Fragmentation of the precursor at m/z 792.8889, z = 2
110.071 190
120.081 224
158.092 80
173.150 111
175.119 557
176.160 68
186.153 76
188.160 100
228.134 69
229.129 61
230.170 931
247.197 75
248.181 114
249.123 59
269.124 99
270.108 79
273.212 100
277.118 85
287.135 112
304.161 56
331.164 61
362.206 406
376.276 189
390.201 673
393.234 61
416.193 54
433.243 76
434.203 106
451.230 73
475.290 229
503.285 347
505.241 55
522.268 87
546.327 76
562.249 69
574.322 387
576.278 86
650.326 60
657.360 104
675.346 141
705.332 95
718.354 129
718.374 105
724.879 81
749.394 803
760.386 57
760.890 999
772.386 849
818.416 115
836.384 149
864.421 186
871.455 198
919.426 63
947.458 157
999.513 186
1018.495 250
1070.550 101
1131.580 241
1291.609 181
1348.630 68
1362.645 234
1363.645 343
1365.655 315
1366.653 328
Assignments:
120.081	Imm-F
158.092	y1-NH3
175.119	y1
230.170	cleaved tag
287.135	y2-NH3
304.161	y2
362.206	a1
390.201	b1
434.203	y3-NH3
451.230	y3
475.290	a2
503.285	b2
505.241	y4-NH3
522.268	y4
546.327	a3
574.322	b3
650.326	y5
657.360	b4-CH4SO
749.394	y6
760.890	parent-CH4SO++
772.386	b5-CH4SO
836.384	b5
864.421	y7
871.455	b6-CH4SO
947.458	y8-CH4SO
999.513	b7-CH4SO
1018.495	y9-CH4SO
1070.550	b8-CH4SO
1131.580	y10-CH4SO
ID: (tmt)-C(cam)LAM(ox)DVQAFER (prob. 0.99)
Calculated mass: 1583.7639 Da
Precursor mass error: -0.4 ppm
Explained intensity: 68%
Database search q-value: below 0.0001
Source protein: cAMP-dependent protein kinase type II-beta regulatory subunit (Prkar2b, P31324)
Organism: Mus musculus
Precursor neutral mass: 1583.763 Da

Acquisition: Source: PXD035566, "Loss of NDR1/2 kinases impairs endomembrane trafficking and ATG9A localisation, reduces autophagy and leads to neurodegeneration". Species sampled: Mus musculus. Recorded for this sample: strain: C57BL/6J background; material: hippocampus; time: postnatal day 20; extract: total proteome (phospho-enrichment flow-through), high-pH reversed-phase fraction; tmt mix: 5 control and 5 Ndr1/2 double knockout hippocampi; fraction: high-pH fraction 4. The digest was prepared with trypsin. Instrument = Orbitrap Eclipse; fragmentation = HCD.